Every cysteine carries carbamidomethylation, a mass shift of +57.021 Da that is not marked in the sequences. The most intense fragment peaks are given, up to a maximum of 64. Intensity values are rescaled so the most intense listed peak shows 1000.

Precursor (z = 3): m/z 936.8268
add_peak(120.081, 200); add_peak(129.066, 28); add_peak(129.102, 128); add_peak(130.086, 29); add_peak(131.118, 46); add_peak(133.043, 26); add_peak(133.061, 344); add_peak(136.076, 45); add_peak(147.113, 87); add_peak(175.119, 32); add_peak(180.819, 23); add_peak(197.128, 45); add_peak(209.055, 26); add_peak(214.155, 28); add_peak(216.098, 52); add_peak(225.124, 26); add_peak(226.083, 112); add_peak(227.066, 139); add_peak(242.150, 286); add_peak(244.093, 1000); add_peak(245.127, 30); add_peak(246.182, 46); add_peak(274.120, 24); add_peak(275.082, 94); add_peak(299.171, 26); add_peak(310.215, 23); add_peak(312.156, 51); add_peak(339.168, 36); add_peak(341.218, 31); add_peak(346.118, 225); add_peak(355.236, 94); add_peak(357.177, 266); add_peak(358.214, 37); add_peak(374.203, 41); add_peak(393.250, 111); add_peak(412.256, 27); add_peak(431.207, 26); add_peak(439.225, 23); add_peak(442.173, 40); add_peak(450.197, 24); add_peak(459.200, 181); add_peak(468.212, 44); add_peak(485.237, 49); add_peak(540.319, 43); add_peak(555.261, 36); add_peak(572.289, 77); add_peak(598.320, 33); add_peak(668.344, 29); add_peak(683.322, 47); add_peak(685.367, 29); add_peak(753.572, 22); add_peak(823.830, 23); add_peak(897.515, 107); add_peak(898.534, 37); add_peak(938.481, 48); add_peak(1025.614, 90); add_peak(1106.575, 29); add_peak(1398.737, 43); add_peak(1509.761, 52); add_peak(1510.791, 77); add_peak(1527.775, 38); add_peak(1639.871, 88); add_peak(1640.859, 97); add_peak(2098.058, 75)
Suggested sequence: DQLQLICNALLQEEDKPFLFFVK 99%
Mods: only the fixed ones
Calculated monoisotopic mass: 2807.4568 Da
Intensity explained: 74%
Backbone bonds with an ion: 13 of 22
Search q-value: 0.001
What each peak is: 147.113 = y1 | 246.182 = y2 | 393.250 = y3 | 197.128 = y3^2 | 540.319 = y4 | 897.515 = y7 | 1025.614 = y8 | 1398.737 = y11 | 1639.871 = y13 | 2098.058 = y17 | 244.093 = b2 | 357.177 = b3 | 485.237 = b4 | 598.320 = b5 | 129.102 = y1-H2O | 130.086 = y1-NH3 | 1509.761 = y12-NH3 | 226.083 = b2-H2O | 227.066 = b2-NH3 | 339.168 = b3-H2O | 468.212 = b4-NH3 | 216.098 = a2 | 214.155 = internal QL-CO | 242.150 = internal QL | 245.127 = internal PF | 274.120 = internal IC | 275.082 = internal CN | 299.171 = internal NAL | 346.118 = internal CNA | 355.236 = internal LQL | 358.214 = internal PFL | 412.256 = internal NALL | 459.200 = internal ICNA | 120.081 = imm F | 133.043 = imm C(cam)

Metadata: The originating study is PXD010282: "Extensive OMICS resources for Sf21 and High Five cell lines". Organisms in this study: Spodoptera frugiperda and Trichoplusia ni. Recorded for this sample: strain: Sf21; material: cells; extract: tryptic peptides, high pH reversed-phase prefractionated; method: MaxQuant Andromeda peak list, HCD FTMS. Proteins were subjected to digestion with trypsin. Charge deconvolution was applied to those fragments whose charge was readable.